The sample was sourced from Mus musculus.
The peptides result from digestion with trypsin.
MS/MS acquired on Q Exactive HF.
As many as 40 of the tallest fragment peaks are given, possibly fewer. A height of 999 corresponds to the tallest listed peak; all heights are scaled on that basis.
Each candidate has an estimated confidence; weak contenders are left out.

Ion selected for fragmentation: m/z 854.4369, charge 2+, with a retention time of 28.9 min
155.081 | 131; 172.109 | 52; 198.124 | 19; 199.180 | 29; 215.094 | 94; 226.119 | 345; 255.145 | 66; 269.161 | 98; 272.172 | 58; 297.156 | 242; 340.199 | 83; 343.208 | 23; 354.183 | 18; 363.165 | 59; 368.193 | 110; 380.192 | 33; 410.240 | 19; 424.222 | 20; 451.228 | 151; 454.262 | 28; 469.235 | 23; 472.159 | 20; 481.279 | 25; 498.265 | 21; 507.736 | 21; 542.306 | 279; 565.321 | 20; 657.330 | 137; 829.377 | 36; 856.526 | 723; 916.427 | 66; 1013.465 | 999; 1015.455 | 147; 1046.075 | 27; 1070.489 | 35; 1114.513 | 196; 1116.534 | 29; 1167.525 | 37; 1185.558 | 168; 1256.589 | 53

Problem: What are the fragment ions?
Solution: 272.172 is y(2); 343.208 is y(3); 542.306 is y(5); 657.330 is y(6); 829.377 is y(8); 1013.465 is y(10); 1114.513 is y(11); 1185.558 is y(12); 1256.589 is y(13); 255.145 is y(2)-NH3; 1167.525 is y(12)-H2O; 199.180 is a(2); 155.081 is internal PG; 226.119 is internal PGA; 297.156 is internal QAP; 368.193 is internal AQAP

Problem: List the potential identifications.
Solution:
1. ILPGAAATPSGDDAQAPR 0.99

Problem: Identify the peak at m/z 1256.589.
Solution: At m/z 1256.589: y(13), corresponding to the last 13 residues (AATPSGDDAQAPR), charge 1+.

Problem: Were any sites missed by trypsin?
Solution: None were missed.

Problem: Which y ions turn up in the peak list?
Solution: y2, y3, y5, y6, y8, y10, y11, y12 and y13.